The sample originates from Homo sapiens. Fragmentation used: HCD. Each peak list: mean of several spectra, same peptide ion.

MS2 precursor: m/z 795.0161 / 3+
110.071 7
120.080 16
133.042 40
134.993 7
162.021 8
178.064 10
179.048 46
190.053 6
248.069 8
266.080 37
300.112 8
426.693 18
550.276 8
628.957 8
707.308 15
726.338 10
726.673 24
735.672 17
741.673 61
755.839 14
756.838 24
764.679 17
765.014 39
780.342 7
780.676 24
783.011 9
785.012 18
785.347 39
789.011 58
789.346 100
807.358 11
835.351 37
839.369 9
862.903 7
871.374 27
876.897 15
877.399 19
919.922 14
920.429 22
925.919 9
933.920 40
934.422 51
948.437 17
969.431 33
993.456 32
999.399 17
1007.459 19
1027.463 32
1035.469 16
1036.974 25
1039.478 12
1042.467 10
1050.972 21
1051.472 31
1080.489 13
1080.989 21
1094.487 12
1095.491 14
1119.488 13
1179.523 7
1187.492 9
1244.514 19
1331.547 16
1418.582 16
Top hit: [+42.0106]-SC[+57.0215]RSYRISSGC[+57.0215]GVTRNFSSC[+57.0215]
Confidence in the match: very strong, 99%
Mods: acetylation on the N-terminus, carbamidomethylation on C2, carbamidomethylation on C11 and carbamidomethylation on C20
Molecular formula: C94H151N33O34S3
Theoretical neutral mass: 2382.0263 Da
Cleavages seen: 13 of 19
Protein match: Keratin, type II cuticular Hb5 (KRT85, P78386)
Position in protein: 2-21
Taxon: Homo sapiens
Fragment ions:
| m/z | ion |
|---|---|
| 120.080 | F immonium |
| 133.042 | C(cam) immonium |
| 179.048 | y1 |
| 248.069 | y2-H2O |
| 266.080 | y2 |
| 426.693 | b6^2 |
| 707.308 | b12^2 |
| 756.838 | b13^2 |
| 789.011 | prec-H2O^3 |
| 789.346 | prec-NH3^3 |
| 807.358 | b14^2 |
| 835.351 | b6-NH3 |
| 871.374 | y7 |
| 876.897 | b15-NH3^2 |
| 877.399 | b15-NH3^2 13C |
| 925.919 | y16^2 |
| 933.920 | b16-NH3^2 |
| 934.422 | b16-NH3^2 13C |
| 948.437 | b7-NH3 |
| 969.431 | y17^2 |
| 1007.459 | b17-NH3^2 |
| 1027.463 | y9 |
| 1035.469 | b8-NH3 |
| 1050.972 | b18-NH3^2 |
| 1051.472 | b18-NH3^2 13C |
| 1094.487 | b19-NH3^2 |
| 1179.523 | b10-NH3 |
| 1187.492 | y10 |
| 1244.514 | y11 |
| 1331.547 | y12 |
| 1418.582 | y13 |